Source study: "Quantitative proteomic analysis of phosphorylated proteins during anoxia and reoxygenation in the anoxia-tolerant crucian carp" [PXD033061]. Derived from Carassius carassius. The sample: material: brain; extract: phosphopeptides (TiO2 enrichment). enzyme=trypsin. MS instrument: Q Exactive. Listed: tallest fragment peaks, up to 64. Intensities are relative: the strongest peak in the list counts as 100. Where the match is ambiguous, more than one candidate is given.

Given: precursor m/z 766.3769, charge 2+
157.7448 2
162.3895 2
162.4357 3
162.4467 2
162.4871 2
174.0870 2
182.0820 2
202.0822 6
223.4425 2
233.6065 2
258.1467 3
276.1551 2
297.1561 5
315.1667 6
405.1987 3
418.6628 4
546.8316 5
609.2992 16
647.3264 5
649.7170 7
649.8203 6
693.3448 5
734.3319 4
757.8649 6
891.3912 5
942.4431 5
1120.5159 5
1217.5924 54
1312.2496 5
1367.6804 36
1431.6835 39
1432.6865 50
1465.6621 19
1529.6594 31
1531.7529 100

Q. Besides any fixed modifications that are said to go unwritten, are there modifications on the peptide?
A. No modifications to list.

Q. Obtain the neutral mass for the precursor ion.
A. Subtract 1.00728 from the m/z and multiply the result by 2: 1530.739 Da.

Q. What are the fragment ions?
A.
m/z 276.1551: y2 +EK
m/z 405.1987: y3 +E
m/z 647.3264: y5 +IE
m/z 891.3912: y7 +ED
m/z 1217.5924: y10 +PTK
m/z 609.2992: y10²⁺
m/z 202.0822: b2 +NS
m/z 315.1667: b3 +L
m/z 258.1467: y2-H2O
m/z 297.1561: b3-H2O
m/z 174.0870: a2
m/z 757.8649: prec-NH3²⁺
m/z 1531.7529: prec

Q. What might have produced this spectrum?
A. NSLPTKEDIEEEK [99%]

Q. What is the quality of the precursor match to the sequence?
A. The expected m/z is 766.3779, making the error -1.4 ppm.

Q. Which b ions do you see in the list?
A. b2 and b3.

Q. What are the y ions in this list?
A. y2, y3, y5, y7 and y10.

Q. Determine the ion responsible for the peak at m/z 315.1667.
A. m/z: 315.1667 | Ion: b3 | Description: the first 3 residues (NSL), charge 1+